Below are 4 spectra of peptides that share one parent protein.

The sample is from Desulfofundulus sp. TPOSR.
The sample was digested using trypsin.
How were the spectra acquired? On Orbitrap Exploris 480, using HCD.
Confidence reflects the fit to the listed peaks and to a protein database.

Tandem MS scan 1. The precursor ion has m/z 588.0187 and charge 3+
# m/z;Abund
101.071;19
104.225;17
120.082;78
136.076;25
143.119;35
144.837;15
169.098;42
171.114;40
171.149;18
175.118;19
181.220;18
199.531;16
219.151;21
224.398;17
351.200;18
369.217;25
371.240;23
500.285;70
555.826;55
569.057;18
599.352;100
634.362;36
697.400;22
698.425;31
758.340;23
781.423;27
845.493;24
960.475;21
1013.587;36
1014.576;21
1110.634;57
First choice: GLLPAVTPPAFVVEVPR
Estimated confidence: firm, 99%
Matched peaks:
| m/z | ion |
|---|---|
| 120.082 | imm. F |
| 143.119 | a2 |
| 169.098 | internal PA |
| 171.114 | b2 |
| 175.118 | y1 |
| 369.217 | internal PAVT |
| 371.240 | y3 |
| 500.285 | y4 |
| 555.826 | y10++ |
| 599.352 | y5 |
| 698.425 | y6 |
| 845.493 | y7 |
| 1013.587 | y9 |
| 1110.634 | y10 |

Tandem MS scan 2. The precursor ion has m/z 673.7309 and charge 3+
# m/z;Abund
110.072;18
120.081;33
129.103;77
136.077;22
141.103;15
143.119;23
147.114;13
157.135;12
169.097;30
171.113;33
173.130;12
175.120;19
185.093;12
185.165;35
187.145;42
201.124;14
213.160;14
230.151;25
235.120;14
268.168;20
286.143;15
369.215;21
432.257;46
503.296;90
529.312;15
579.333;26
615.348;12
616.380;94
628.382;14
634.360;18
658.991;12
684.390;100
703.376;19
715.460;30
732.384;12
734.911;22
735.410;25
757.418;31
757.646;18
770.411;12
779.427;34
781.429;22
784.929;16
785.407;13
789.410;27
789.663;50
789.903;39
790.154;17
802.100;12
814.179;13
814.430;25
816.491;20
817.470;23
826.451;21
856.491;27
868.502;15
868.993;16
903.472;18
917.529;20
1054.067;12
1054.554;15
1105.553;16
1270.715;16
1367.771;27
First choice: GLLPAVTPPAFVVEVPREK
Estimated confidence: firm, 99%
Matched peaks:
| m/z | ion |
|---|---|
| 120.081 | imm. F |
| 129.103 | y1-H2O |
| 143.119 | a2 |
| 147.114 | y1 |
| 171.113 | b2 |
| 268.168 | internal PAV |
| 369.215 | internal PAVT |
| 432.257 | y3 |
| 529.312 | y4 |
| 579.333 | y16+++ |
| 628.382 | y5 |
| 684.390 | y12++ |
| 734.911 | y13++ |
| 735.410 | y13++ M+1 |
| 757.418 | y6 |
| 856.491 | y7 |
| 868.502 | y16++ |
| 1270.715 | y11 |
| 1367.771 | y12 |

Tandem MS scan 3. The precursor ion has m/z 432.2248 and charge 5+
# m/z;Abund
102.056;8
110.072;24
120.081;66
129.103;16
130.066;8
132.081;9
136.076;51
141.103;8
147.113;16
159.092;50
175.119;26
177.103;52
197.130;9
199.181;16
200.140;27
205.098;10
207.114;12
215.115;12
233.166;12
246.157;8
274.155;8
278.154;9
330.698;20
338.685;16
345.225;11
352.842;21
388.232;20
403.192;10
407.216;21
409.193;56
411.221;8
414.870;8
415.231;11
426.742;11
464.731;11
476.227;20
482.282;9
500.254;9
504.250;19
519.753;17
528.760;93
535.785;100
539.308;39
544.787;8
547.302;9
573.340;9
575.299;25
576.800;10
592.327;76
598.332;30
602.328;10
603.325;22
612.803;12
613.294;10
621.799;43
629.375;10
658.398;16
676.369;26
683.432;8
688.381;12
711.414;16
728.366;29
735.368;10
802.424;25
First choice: GFDRVINIWGADHHGHVAR
Estimated confidence: firm, 99%
Matched peaks:
| m/z | ion |
|---|---|
| 110.072 | imm. H |
| 120.081 | imm. F |
| 159.092 | imm. W |
| 175.119 | y1 |
| 177.103 | a2 |
| 205.098 | b2 |
| 246.157 | y2 |
| 338.685 | y6++ |
| 345.225 | y3 |
| 352.842 | y10+++ |
| 407.216 | y7++ |
| 414.870 | y11+++ |
| 464.731 | y8++ |
| 476.227 | b4 |
| 482.282 | y4 |
| 500.254 | y9++ |
| 519.753 | y10-H2O++ |
| 528.760 | y10++ |
| 539.308 | y5 |
| 547.302 | a5 |
| 575.299 | b5 |
| 612.803 | y11-H2O++ |
| 613.294 | y11-NH3++ |
| 621.799 | y11++ |
| 676.369 | y6 |
| 688.381 | b6 |
| 735.368 | y13++ |
| 802.424 | b7 |

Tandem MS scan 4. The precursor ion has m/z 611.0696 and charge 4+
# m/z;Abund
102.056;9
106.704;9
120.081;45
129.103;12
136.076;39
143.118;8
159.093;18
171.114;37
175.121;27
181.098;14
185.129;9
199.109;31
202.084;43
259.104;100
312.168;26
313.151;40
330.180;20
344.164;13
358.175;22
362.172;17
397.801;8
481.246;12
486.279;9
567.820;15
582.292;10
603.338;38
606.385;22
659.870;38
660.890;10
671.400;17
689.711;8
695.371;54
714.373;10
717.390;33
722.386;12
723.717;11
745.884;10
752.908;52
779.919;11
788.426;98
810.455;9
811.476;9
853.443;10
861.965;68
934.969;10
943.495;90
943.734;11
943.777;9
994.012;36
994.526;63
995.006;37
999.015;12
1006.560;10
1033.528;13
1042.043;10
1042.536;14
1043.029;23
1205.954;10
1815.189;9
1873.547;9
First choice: SNGVPTYFAADIAYHLDKFRR
Estimated confidence: firm, 99%
Matched peaks:
| m/z | ion |
|---|---|
| 120.081 | imm. F |
| 136.076 | imm. Y |
| 171.114 | internal PT-CO |
| 175.121 | y1 |
| 181.098 | internal PT-H2O |
| 185.129 | internal IA |
| 199.109 | internal PT |
| 202.084 | b2 |
| 259.104 | b3 |
| 330.180 | a4 |
| 344.164 | internal PTY-H2O |
| 358.175 | b4 |
| 362.172 | internal PTY |
| 486.279 | y7++ |
| 567.820 | y8++ |
| 603.338 | y9++ |
| 606.385 | y4 |
| 659.870 | y10++ |
| 695.371 | y17+++ |
| 717.390 | y11++ |
| 752.908 | y12++ |
| 779.919 | y13-NH3++ |
| 788.426 | y13++ |
| 853.443 | y14-NH3++ |
| 861.965 | y14++ |
| 934.969 | y15-NH3++ |
| 943.495 | y15++ |
| 994.012 | y16++ |
| 1033.528 | y17-H2O++ |
| 1042.536 | y17++ |
| 1043.029 | y17++ M+1 |

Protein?
Arginine--tRNA ligase (argS, A0A1M6KBN1, Desulfofundulus thermosubterraneus).

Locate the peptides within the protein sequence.
GLLPAVTPPAFVVEVPR (27-43), GLLPAVTPPAFVVEVPREK (27-45), SNGVPTYFAADIAYHLDKFRR (314-334), GFDRVINIWGADHHGHVAR (335-353).

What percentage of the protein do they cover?
A total of 59 of 558 residues (11%).